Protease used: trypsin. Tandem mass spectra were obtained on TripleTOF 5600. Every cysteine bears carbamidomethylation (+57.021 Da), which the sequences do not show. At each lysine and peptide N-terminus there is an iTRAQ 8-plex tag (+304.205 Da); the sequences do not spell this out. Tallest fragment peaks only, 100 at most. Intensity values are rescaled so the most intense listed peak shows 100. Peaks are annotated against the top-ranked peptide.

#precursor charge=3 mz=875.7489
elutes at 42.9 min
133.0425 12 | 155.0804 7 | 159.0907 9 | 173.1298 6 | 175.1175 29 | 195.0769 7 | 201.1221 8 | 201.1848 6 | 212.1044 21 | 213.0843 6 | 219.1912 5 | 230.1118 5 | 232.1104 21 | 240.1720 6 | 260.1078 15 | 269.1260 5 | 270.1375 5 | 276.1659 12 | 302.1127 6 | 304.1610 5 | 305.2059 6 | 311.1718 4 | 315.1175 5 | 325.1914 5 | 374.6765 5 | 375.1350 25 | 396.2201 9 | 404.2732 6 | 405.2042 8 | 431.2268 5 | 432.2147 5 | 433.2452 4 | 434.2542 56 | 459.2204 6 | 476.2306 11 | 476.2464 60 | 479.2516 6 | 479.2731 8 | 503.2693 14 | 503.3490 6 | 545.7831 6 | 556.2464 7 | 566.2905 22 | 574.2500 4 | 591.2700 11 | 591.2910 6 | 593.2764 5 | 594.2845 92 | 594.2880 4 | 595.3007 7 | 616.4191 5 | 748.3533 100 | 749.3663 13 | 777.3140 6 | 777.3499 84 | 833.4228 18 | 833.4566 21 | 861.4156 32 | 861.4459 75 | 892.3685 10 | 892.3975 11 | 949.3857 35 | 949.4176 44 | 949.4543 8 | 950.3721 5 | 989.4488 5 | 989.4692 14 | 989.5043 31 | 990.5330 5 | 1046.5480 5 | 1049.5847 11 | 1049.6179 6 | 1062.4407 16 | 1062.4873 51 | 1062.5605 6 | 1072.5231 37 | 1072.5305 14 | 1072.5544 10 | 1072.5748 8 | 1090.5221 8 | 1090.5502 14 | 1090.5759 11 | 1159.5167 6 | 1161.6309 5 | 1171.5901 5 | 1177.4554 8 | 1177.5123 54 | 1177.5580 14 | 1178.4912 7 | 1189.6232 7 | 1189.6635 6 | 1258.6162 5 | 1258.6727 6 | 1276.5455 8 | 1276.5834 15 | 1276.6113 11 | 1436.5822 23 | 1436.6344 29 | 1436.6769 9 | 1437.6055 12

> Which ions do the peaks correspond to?
175.1175 y1 +R; 304.1610 y2 +E; 405.2042 y3 +T; 476.2464 y4 +A; 591.2700 y5 +D; 777.3499 y6 +W; 892.3685 y7 +D; 949.3857 y8 +G; 1062.4873 y9 +L; 1177.5123 y10 +D; 1276.5834 y11 +V; 1436.6344 y12 +C; 434.2542 b1 +E; 594.2845 b2 +C; 748.3533 b4 +PG; 861.4459 b5 +I; 989.5043 b6 +Q; 1090.5502 b7 +T; 1189.6232 b8 +V; 459.2204 y4-17; 230.1118 y4-17^2+; 574.2500 y5-17; 1159.5167 y10-18; 1072.5305 b7-18; 1171.5901 b8-18; 566.2905 a2; 1062.5605 a7; 155.0804 internal PG; 173.1298 internal TV-28; 201.1221 internal TV; 232.1104 internal VC-28; 260.1078 internal VC; 302.1127 internal DW; 375.1350 internal CVD; 396.2201 internal PGIQ; 133.0425 immonium C(cam); 159.0907 immonium W

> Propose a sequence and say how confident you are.
ECPGIQTVCVDLGDWDATER
Posterior probability: 0.99

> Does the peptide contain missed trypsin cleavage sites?
None present.

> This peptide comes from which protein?
Uncharacterized protein (A0ABI7Y2R3), residues 50 to 69 (not unique: other genes encoding it, 1).